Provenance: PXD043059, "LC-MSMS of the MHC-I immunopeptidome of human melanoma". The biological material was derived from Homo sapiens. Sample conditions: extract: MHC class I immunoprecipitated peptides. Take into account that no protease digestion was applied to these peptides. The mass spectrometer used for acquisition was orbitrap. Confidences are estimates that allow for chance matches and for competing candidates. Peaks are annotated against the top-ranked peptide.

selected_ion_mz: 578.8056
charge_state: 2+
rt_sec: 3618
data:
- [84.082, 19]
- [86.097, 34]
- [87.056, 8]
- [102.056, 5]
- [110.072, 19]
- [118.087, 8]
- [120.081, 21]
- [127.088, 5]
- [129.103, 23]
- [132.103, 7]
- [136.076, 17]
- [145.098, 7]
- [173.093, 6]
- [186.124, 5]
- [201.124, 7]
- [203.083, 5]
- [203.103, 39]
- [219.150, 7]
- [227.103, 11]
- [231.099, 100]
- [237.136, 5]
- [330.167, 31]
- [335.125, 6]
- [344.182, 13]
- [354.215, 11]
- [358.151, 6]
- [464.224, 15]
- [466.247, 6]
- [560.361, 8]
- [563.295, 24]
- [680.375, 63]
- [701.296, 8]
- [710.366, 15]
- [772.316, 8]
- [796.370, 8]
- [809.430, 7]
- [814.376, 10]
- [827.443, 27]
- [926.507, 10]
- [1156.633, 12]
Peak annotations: 118.087 is y1 +V, 354.215 is y3 +HV, 680.375 is y6 +PTQ, 827.443 is y7 +F, 926.507 is y8 +V, 231.099 is b2 +TE, 330.167 is b3 +V, 809.430 is y7-H2O, 203.103 is a2, 237.136 is internal HV, 464.224 is internal PTQH, 563.295 is internal PTQHV, 102.056 is Imm-E, 110.072 is Imm-H, 120.081 is Imm-F
Potential peptides:
1. TEVFPTQHVV 99%
PTMs: none
Molecular formula: C53H81N13O16
Theoretical neutral mass: 1155.5924 Da
Matched intensity: 59%
Cleavages seen: 5 of 9
Protein: Non-lysosomal glucosylceramidase (GBA2, Q9HCG7)
Position in protein: 770-779
Observed mass: 1155.597 Da
Residues whose order the peaks leave open: T1-E2, P5-Q7, H8-V9